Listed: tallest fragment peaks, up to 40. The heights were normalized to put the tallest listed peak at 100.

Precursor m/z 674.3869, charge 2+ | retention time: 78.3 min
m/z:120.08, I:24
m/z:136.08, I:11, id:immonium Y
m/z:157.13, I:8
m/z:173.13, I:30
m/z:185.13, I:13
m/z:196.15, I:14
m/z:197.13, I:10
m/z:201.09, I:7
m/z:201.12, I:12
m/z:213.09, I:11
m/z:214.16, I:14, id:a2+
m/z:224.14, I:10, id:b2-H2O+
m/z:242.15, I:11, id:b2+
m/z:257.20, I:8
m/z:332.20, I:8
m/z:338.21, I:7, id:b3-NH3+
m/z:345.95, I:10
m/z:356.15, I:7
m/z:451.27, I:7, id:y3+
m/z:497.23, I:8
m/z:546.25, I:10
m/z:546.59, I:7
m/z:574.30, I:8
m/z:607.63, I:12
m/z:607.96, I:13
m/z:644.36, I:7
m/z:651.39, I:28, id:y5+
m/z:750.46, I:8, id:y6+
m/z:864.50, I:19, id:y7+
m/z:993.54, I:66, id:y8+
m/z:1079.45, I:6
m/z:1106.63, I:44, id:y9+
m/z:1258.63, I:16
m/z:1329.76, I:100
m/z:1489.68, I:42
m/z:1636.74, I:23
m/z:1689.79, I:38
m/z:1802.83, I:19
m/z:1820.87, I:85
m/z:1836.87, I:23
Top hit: QLIENVSIYRI
Reliability: firm, 99%
PTMs: none; Molecular formula: C61H102N16O18; Error: +2.6 ppm; Share of listed intensity explained: 28%; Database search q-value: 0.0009; Protein: Low density lipoprotein receptor adapter protein 1 (LDLRAP1, Q5SW96); Location: 106-116; Species: Homo sapiens

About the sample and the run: The sample originates from Homo sapiens. Experimental condition: run type: fraction series; strain: SK-N-MC expressing HLA-A*02:01; material: cells; health: Ewing sarcoma; treatment: untreated; extract: HLA class I peptides (bb7.2 immunoprecipitation); fraction: 8. The peptides were measured without protease digestion. Acquisition instrument: Orbitrap Fusion.